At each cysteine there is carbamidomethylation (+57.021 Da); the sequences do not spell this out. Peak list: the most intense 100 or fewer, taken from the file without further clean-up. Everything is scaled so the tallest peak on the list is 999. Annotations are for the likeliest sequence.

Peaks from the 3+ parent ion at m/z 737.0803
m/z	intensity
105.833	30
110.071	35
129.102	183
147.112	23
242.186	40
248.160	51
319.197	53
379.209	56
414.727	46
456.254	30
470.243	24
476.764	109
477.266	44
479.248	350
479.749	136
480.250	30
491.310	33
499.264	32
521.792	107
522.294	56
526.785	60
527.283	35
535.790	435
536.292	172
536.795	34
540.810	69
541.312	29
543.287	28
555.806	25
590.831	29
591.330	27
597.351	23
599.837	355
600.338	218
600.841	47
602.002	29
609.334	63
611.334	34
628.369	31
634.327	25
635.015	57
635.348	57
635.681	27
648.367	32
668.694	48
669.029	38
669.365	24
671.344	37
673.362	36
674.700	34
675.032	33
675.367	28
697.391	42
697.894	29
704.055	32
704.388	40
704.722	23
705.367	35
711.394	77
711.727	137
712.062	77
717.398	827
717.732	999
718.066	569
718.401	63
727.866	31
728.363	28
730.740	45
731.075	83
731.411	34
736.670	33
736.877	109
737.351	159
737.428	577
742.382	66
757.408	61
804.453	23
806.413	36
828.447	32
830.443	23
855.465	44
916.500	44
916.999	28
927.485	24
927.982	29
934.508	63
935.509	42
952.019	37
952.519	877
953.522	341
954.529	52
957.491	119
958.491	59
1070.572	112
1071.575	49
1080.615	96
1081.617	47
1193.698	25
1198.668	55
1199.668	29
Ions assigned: none made
Proposed peptide: none found
Precursor neutral mass: 2208.219 Da

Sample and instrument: The sample was sourced from Homo sapiens. Recorded for this sample: material: right atrium biopsy; clinical group: mitral valve regurgitation; fraction: 10. Digestion: trypsin. Mass spectrometer Q Exactive, fragmentation HCD.